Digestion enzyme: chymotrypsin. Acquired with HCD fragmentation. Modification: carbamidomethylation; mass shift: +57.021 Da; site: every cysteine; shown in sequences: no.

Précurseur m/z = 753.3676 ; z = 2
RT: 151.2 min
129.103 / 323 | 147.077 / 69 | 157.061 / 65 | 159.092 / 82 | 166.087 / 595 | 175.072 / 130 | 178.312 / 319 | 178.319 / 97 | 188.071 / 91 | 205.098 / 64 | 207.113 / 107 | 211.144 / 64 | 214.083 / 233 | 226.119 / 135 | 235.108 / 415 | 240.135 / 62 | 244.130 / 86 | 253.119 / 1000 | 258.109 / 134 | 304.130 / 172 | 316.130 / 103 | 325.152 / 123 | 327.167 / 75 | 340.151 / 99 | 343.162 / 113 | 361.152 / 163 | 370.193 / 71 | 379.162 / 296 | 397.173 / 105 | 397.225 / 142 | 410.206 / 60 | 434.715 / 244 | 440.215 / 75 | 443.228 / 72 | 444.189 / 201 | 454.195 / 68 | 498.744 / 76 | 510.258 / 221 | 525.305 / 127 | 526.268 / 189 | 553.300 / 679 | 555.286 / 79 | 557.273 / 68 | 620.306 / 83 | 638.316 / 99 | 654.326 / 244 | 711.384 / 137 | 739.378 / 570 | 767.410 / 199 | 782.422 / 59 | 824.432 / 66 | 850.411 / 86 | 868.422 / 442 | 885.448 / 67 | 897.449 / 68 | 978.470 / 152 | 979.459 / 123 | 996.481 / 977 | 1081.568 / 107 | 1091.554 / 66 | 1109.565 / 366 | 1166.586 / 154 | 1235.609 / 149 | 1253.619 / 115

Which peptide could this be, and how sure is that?
[+42.0106]-GDKPIWEQIGSSF
Estimated probability: 99%
Not ruled out: nothing close

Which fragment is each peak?
int SS-CO 147.077
int SS-H2O 157.061
imm W 159.092
y1 166.087
int SS 175.072
int PI 211.144
y2-H2O 235.108
int DK 244.130
y2 253.119
int EQ 258.109
int WE 316.130
b3-H2O 325.152
y3 340.151
b3 343.162
b6++ 370.193
y4-H2O 379.162
y4 397.173
int PIW 397.225
b7++ 434.715
b4 440.215
int WEQ 444.189
b8++ 498.744
y5 510.258
a5 525.305
int PIWE 526.268
b5 553.300
b9++ 555.286
int IWEQ 557.273
y6-H2O 620.306
y6 638.316
int PIWEQ 654.326
a6 711.384
b6 739.378
int PIWEQI 767.410
b7-H2O 850.411
b7 868.422
b8-H2O 978.470
b8-NH3 979.459
b8 996.481
a9 1081.568
b9-H2O 1091.554
b9 1109.565
b10 1166.586
b11-H2O 1235.609
b11 1253.619

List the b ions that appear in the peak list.
b3, b4, b5, b6, b7, b8, b9, b10 and b11.